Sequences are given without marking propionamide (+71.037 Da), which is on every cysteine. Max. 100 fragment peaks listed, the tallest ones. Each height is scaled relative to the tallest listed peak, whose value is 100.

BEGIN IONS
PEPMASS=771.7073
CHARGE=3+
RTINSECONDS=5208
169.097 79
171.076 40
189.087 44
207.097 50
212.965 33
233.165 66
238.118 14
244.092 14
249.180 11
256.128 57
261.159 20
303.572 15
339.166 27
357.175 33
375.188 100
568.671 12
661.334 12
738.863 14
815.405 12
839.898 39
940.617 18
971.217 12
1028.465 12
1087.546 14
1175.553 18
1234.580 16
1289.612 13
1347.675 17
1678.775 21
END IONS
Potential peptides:
  LFDQFFGEHLLESDLFPAST - strong, 90%
Elemental formula: C109H153N23O33; Calculated mass: 2312.1001 Da; Explained intensity: 70%; Bonds covered: 7 of 19; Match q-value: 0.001
Peaks accounted for: 375.188 y4; 169.097 internal PA; 233.165 a2; 256.128 internal PAS; 207.097 y2; 189.087 y2-18; 839.898 b14(2+); 357.175 y4-18; 1678.775 b14; 261.159 b2; 1347.675 b11; 1234.580 b10; 738.863 b12(2+); 238.118 internal PAS-18; 244.092 internal DQ

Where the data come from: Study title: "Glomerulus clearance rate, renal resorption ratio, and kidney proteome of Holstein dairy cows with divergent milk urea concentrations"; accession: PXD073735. organism=Bos taurus. Recorded for this sample: strain: German Holstein; material: kidney cortex and medulla; medium: total mixed ration, 15% crude protein. Proteolysis: trypsin. Spectrometer: Q Exactive HF.